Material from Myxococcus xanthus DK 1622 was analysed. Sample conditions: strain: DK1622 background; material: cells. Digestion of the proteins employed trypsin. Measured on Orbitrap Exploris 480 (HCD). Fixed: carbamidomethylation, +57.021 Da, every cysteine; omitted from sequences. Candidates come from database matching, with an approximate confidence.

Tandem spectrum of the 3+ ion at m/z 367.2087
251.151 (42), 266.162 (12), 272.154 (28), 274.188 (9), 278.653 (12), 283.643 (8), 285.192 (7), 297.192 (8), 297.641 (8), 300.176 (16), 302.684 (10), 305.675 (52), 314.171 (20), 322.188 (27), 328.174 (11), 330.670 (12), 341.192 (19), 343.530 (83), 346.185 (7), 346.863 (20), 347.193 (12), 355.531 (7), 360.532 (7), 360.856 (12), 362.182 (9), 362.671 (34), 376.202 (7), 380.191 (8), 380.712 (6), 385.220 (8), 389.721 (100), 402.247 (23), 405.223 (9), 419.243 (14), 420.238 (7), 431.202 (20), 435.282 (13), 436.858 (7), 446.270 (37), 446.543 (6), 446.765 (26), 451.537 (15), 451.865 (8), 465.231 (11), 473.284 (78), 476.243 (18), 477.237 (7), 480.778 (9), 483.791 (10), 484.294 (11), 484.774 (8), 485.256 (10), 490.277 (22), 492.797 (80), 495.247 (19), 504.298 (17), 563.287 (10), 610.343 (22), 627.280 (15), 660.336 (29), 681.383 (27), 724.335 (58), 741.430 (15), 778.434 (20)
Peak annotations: 274.188 [y2] | 402.247 [y3] | 473.284 [y4] | 610.343 [y5] | 305.675 [y5++] | 681.383 [y6] | 341.192 [y6++] | 778.434 [y7] | 389.721 [y7++] | 343.530 [y9+++] | 322.188 [b3] | 419.243 [b4] | 490.277 [b5] | 314.171 [b6++] | 385.220 [y3-NH3]
Plausible peptides:
  AHLPAHAQVR (0.99)
Modifications: none
Monoisotopic mass: 1098.6047 Da
Backbone bonds with an ion: 7 of 9
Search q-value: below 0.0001
Species: Myxococcus xanthus
Order taken from the database: H2-L3, V9-R10